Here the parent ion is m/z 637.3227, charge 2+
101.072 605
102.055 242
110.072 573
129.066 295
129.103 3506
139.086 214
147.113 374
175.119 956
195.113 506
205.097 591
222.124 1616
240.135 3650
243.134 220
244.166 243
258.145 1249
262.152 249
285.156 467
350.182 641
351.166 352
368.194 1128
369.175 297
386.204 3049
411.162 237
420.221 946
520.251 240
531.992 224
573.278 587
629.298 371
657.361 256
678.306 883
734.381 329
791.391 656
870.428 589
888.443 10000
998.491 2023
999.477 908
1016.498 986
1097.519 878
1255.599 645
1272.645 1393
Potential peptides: {"EKQPLEESASR": "confident"}
PTMs: none
Mass error: -0.1 ppm
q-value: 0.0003
Source protein: rRNA methyltransferase 3, mitochondrial (MRM3, Q9HC36)
Species: Homo sapiens
Precursor neutral mass: 1272.631 Da
Peak identities:
101.072 605 <imm(Q)>
102.055 242 <a1>
110.072 573 <unknown>
129.066 295 <unknown>
129.103 3506 <unknown>
139.086 214 <unknown>
147.113 374 <unknown>
175.119 956 <y1>
195.113 506 <unknown>
205.097 591 <unknown>
222.124 1616 <unknown>
240.135 3650 <b2-H2O>
243.134 220 <internal LE>
244.166 243 <unknown>
258.145 1249 <b2>
262.152 249 <y2>
285.156 467 <unknown>
350.182 641 <unknown>
351.166 352 <unknown>
368.194 1128 <b3-H2O>
369.175 297 <b3-NH3>
386.204 3049 <b3>
411.162 237 <unknown>
420.221 946 <y4>
520.251 240 <unknown>
531.992 224 <unknown>
573.278 587 <unknown>
629.298 371 <unknown>
657.361 256 <unknown>
678.306 883 <y6>
734.381 329 <unknown>
791.391 656 <y7>
870.428 589 <y8-H2O>
888.443 10000 <y8>
998.491 2023 <y9-H2O>
999.477 908 <y9-NH3>
1016.498 986 <y9>
1097.519 878 <unknown>
1255.599 645 <unknown>
1272.645 1393 <unknown>

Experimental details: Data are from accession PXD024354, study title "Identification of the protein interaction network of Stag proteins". Taxonomy: Homo sapiens. Recorded for this sample: strain: HCT116 RAD21-mAID-mClover OsTIR1; material: chromatin-bound protein immunoprecipitate. Cleavage enzyme: trypsin. MS used: Q Exactive. Fragments with a clear isotope pattern were recalculated as singly charged ions.